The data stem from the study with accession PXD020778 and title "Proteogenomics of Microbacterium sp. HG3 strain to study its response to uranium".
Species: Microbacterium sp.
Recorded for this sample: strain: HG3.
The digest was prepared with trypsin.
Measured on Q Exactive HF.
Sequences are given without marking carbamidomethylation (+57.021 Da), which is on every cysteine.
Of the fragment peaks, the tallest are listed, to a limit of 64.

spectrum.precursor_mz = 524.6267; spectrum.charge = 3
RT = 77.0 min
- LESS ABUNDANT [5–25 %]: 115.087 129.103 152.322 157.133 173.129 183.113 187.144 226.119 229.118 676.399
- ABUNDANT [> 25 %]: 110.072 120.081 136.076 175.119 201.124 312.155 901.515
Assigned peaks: 175.119 y1, 201.124 a2, 226.119 internal PQ, 229.118 b2, 676.399 y6, 901.515 y8
Assignment: DIEVTIPQSTVTLR - probable
PTMs: none | Precursor error: +1.0 ppm | Bond coverage: 4 of 13 | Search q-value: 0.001 | Measured neutral mass: 1570.858 Da | Residues the ladder does not order: D1-I2, E3-I6, P7-Q8, S9-L13